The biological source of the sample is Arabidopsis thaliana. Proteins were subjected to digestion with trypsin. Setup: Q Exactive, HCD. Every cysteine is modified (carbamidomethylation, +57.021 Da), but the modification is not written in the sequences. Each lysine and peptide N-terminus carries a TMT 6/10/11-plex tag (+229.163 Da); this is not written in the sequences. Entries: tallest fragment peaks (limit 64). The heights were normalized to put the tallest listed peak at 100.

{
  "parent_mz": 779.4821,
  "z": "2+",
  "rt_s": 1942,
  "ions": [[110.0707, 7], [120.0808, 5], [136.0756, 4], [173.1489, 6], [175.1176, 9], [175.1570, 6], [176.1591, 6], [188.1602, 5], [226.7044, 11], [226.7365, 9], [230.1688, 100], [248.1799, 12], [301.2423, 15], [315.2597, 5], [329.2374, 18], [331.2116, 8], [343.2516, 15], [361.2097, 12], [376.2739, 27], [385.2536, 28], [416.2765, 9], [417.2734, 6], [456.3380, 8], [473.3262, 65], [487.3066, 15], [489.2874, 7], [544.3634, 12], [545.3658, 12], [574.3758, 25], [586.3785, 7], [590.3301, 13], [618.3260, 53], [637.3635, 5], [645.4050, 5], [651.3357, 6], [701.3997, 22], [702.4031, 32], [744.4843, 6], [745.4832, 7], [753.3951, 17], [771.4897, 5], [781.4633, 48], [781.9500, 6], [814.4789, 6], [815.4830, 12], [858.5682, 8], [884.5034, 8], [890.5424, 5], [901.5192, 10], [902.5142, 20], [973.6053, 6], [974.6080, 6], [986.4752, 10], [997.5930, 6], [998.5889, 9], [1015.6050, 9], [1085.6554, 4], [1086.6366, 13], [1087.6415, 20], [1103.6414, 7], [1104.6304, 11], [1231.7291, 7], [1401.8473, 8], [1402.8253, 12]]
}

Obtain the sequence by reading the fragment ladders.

The precursor at m/z 779.4821 with charge 2+ has a neutral mass of 1556.950 Da.

y ladder (C-terminus first), start = water + proton (19.018):
y1 376.2739: +357.2561 = K(+229.16)
y2 473.3262: +97.0523 = P
y3 544.3634: +71.0372 = A
y5 744.4843: +200.1209 = a gap that could be L/I + S, or T + V
End of the y ladder to MH+: 813.47 = a gap that this step does not resolve

We read the b series from the N-terminus, starting from a proton (1.007):
b1 329.2374: +328.2301 = V with the terminal +229.16
b2 416.2765: +87.0391 = S
b3 487.3066: +71.0301 = A
b4 586.3785: +99.0719 = V
b5 701.3997: +115.0212 = D
b6 814.4789: +113.0792 = L/I
b7 901.5192: +87.0403 = S

Given the precursor mass, the b ion at 901.5192 and the y ion at 544.3634 break bonds that are 113.08 apart: L/I

The match is VSAVDLSLAPK (calculated mass 1556.954 Da). The masses do not tell L from I, so that choice is not read from the ladders.

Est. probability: 99%
Fragment ions:
y1: 376.2739
y2: 473.3262
y3: 544.3634
y5: 744.4843
b1: 329.2374
b2: 416.2765
b3: 487.3066
b4: 586.3785
b5: 701.3997
b6: 814.4789
b7: 901.5192
a1: 301.2423
intact tag: 230.1688